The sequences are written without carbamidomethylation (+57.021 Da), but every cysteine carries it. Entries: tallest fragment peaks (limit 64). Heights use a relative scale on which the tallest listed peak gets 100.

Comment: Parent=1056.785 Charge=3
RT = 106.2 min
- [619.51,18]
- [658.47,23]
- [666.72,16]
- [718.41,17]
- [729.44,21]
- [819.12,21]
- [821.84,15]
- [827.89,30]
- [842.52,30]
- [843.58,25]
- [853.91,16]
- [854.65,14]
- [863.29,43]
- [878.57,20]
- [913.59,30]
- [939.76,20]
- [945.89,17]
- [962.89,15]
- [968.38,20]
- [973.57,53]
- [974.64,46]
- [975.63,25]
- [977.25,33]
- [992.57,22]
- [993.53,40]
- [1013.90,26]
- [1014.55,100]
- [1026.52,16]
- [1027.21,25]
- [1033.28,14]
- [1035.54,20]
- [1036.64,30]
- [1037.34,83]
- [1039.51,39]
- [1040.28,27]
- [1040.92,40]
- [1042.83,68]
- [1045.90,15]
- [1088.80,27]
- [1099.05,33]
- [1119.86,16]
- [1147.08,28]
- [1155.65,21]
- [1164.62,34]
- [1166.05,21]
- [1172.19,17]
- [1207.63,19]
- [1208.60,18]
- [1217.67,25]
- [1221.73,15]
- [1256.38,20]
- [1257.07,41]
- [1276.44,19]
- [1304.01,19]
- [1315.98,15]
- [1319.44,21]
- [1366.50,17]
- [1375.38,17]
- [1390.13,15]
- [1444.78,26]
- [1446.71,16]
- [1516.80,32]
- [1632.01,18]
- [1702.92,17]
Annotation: 619.51: y5; 718.41: y6; 878.57: y7; 992.57: y8; 1207.63: y10; 863.29: y15^2; 1040.92: y19^2; 1256.38: y23^2; 658.47: b5; 729.44: b6; 842.52: b7; 973.57: b8; 1217.67: b10; 1444.78: b13; 1208.60: y10 iso1
ID: (carb)-SERLEALMDEGGLADCGNSQNCVQSCPK
Certainty: 35%
Not ruled out: another sequence or form, 65%
Neutral mass: 3167.333 Da

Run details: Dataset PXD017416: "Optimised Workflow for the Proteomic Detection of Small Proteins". This sample is of Bacillus subtilis subsp. subtilis str. 168 origin. Sample conditions: strain: 168 trp+; material: cells; extract: Lys-C digest; method: LTQ Orbitrap Elite, CID. Ion dissociation was performed by CID. Fragment m/z values are accurate only to about 0.5.